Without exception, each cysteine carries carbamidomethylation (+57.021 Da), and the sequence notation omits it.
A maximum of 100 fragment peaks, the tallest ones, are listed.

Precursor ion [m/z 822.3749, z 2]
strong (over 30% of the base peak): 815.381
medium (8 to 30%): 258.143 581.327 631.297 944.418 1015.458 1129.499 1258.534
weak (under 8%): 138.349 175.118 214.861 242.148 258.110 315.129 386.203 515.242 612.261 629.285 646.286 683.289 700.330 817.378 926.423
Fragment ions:
y1 +R: 175.12
y5: 631.30
y7 +PS: 815.38
y8 +E: 944.42
y9 +A: 1015.46
y10 +N: 1129.50
y11 +E: 1258.53
b3 +SGL: 258.14
b4 +Q: 386.20
b5 +E: 515.24
b6 +N: 629.29
b7 +A: 700.33
b9 +EP: 926.42
b6-NH3: 612.26
b7-NH3: 683.29
int(LQ): 242.15
int(ENA): 315.13
Rank 1: SGLQENAEPSPACQR, confident
Formula: C65H106N22O26S
Calculated monoisotopic mass: 1642.7369 Da
Mass error: -1.0 ppm
Intensity explained: 90%
From protein: Uncharacterized protein (100118140, A0A7M7G485)
Location: 21-35
Precursor neutral mass: 1642.735 Da

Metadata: The origin of the sample is Nasonia vitripennis. The enzyme used for digestion was trypsin. The spectra were recorded on Q Exactive HF.